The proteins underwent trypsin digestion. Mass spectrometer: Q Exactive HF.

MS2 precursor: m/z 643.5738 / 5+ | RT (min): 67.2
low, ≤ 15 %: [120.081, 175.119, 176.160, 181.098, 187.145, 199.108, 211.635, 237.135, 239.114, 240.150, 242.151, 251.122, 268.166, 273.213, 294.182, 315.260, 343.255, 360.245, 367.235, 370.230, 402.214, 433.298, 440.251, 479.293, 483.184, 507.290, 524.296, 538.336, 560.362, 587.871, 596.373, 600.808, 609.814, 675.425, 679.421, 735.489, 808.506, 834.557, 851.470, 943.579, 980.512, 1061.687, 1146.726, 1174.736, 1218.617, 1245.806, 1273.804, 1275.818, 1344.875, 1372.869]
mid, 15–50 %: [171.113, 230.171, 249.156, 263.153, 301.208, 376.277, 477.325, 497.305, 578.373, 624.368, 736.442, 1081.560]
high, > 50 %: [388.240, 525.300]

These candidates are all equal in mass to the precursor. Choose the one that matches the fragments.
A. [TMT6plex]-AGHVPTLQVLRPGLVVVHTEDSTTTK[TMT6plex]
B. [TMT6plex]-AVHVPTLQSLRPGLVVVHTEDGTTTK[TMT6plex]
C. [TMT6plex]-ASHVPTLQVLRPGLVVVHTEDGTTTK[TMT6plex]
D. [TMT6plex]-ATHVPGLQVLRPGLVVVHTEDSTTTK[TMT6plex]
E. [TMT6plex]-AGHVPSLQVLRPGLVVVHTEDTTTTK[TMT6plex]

C = [TMT6plex]-ASHVPTLQVLRPGLVVVHTEDGTTTK[TMT6plex].

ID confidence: near certain, 99%
Fragment matches:
525.300	b3
388.240	b2
230.171	intact tag
497.305	a3
263.153	b3 2+
376.277	y1
736.442	y5
477.325	y2
301.208	b1
624.368	b4
578.373	y3
171.113	int GL
1081.560	y8
851.470	y6
199.108	int PT
181.098	int PT-H2O
507.290	b3-H2O
596.373	a4
980.512	y7
600.808	y9-H2O 2+
239.114	int HT
360.245	a2
237.135	int HV
370.230	b2-H2O
679.421	y4
440.251	int PTLQ
273.213	a1
367.235	int PGLV
1218.617	y9
242.151	int LQ
268.166	int PGL
560.362	y3-H2O
609.814	y9 2+
483.184	int HTED